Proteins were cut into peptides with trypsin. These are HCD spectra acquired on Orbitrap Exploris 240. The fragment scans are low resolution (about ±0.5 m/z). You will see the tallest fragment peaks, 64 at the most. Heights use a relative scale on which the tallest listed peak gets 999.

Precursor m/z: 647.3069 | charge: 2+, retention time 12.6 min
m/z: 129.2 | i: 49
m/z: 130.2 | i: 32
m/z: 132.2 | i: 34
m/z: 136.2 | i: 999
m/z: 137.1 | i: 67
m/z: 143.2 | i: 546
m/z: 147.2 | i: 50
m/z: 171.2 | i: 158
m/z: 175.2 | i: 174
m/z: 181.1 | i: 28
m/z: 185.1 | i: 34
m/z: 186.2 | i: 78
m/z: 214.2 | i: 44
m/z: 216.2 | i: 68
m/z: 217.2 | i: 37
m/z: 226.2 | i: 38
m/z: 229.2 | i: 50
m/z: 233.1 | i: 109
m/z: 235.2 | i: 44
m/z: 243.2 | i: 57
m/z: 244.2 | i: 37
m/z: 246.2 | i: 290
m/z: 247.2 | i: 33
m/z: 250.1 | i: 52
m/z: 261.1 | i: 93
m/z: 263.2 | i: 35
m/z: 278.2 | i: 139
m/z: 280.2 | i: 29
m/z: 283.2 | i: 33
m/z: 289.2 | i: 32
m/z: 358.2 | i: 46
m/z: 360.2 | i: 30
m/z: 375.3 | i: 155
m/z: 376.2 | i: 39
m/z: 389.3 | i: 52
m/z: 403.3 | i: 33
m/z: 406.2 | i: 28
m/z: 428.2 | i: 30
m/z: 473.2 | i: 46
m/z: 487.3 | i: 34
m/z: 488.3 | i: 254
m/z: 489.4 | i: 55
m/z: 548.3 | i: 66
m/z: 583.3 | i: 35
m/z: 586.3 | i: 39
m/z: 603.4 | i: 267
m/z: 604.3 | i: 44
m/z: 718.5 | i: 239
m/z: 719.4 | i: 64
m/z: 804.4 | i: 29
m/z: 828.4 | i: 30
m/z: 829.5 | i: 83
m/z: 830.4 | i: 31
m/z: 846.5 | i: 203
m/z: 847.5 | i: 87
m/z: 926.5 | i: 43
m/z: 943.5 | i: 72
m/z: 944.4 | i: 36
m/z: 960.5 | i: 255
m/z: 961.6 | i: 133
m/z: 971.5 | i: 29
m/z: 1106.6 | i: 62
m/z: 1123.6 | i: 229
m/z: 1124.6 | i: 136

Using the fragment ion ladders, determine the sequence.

Precursor m/z 647.3069, charge 2+, neutral mass 1292.599 Da.

From a start of water plus a proton (19.018), the y ions read from the C-terminal end:
y1 175.2: +156.2 = R
y2 246.2: +71.0 = A
y3 375.3: +129.1 = E
y4 488.3: +113.0 = L/I
y5 603.4: +115.1 = D
y6 718.5: +115.1 = D
y7 846.5: +128.0 = K/Q
y8 960.5: +114.0 = N
y9 1123.6: +163.1 = Y
From: last y ion; to: whole peptide (MH+); difference: 170.0 = a gap that could be A + V, or G + L/I

So far the sequence reads [gap 170.0]YN(K/Q)DDLEAR, with masses in place of the unread parts. Any L could be I.

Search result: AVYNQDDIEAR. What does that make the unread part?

170.0 Da is AV, whose residues add up to 170.106.
Peptide mass: 1292.600 Da (calculated).

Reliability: very high
Assignments: 136.2 [imm(Y)], 143.2 [a2], 171.2 [b2], 175.2 [y1], 229.2 [y2-NH3], 246.2 [y2], 358.2 [y3-NH3], 375.3 [y3], 376.2 [y3 iso1], 488.3 [y4], 489.4 [y4 iso1], 586.3 [y5-NH3], 603.4 [y5], 604.3 [y5 iso1], 718.5 [y6], 719.4 [y6 iso1], 828.4 [y7-H2O], 829.5 [y7-NH3], 830.4 [y7-NH3 iso1], 846.5 [y7], 847.5 [y7 iso1], 943.5 [y8-NH3], 944.4 [y8-NH3 iso1], 960.5 [y8], 961.6 [y8 iso1], 1106.6 [y9-NH3], 1123.6 [y9], 1124.6 [y9 iso1]